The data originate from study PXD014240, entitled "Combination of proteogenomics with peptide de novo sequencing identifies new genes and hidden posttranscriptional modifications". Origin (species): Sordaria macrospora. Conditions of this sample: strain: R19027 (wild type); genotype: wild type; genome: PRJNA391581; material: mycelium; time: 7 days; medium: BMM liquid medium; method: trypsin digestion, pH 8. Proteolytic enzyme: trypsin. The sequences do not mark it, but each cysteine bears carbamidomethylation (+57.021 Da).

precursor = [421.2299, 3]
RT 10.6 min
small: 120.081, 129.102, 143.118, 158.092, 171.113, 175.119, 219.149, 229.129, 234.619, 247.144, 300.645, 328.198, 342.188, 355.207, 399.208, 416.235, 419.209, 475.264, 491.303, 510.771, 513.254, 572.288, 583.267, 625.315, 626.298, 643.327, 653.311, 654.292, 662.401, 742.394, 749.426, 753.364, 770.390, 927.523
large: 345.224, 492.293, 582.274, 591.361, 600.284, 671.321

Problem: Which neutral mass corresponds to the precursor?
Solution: 1260.668 Da, which is the difference m/z − 1.00728 multiplied by 3.

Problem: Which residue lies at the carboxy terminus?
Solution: Arginine (R).

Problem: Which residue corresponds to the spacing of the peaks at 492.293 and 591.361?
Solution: It works out to 99.068, which fits valine (V) (residue mass 99.068).

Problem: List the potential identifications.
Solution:
* RGQGNSAVFVAR (prob. 99%)

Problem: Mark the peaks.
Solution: 175.119 (y1) | 345.224 (y3) | 492.293 (y4) | 591.361 (y5) | 662.401 (y6) | 749.426 (y7) | 342.188 (b3) | 399.208 (b4) | 513.254 (b5) | 600.284 (b6) | 300.645 (b6^2) | 671.321 (b7) | 770.390 (b8) | 158.092 (y1-NH3) | 229.129 (y2-NH3) | 328.198 (y3-NH3) | 475.264 (y4-NH3) | 582.274 (b6-H2O) | 653.311 (b7-H2O) | 654.292 (b7-NH3) | 753.364 (b8-NH3) | 572.288 (a6) | 643.327 (a7) | 742.394 (a8) | 143.118 (int. AV-CO) | 171.113 (int. AV) | 219.149 (int. VF-CO) | 247.144 (int. VF) | 120.081 (F immonium)

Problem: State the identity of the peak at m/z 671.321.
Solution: Ion: b7. m/z: 671.321. Corresponds to the first 7 residues (RGQGNSA), charge 1+.

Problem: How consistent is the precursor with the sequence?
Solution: The computed m/z is 421.2302; the error is therefore -0.7 ppm.

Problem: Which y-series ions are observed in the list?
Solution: y1, y3, y4, y5, y6 and y7.

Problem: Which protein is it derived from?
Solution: Coatomer subunit alpha (SMACR_03535, A0A8S8ZZB5), residues 422 to 433.